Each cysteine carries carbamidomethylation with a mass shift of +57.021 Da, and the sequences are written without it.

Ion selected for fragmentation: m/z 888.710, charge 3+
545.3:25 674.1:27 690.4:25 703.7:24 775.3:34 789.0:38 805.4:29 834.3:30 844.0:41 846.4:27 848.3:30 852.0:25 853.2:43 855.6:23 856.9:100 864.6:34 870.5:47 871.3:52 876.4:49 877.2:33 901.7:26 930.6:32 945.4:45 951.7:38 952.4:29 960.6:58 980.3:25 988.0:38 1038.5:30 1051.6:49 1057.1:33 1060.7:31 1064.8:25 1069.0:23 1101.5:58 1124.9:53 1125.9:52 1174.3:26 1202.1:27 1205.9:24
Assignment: GEDDSWDFGTGAGFYVNATEDPWK
Confidence: fairly high
Could also be: none close
Modified residues: none; Molecular formula: C120H158N28O42; Calculated mass: 2663.1088 Da; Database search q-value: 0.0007; Source protein: S-formylglutathione hydrolase (Esd, Q9R0P3); Protein positions: 92-115; Taxon: Mus musculus
Peak identities: 545.3 is y4 | 690.4 is b6 | 775.3 is y6 | 805.4 is b7 | 844.0 is b16-H2O++ | 846.4 is y7 | 853.2 is b16++ | 856.9 is y16++ | 930.6 is y17++ | 945.4 is b18++ | 960.6 is y8 | 988.0 is y18++ | 1051.6 is b20-H2O++ | 1060.7 is b20++ | 1124.9 is y20++

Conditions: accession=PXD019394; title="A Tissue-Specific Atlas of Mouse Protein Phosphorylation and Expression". Organism(s): Mus musculus. Sample conditions: run type: fraction series; material: brain; extract: whole proteome, in-gel tryptic digest; fraction: 10. The protease here was trypsin. Instrument: LTQ Orbitrap (fragmentation by CID). Fragment masses are of low resolution, good to about 0.5 m/z.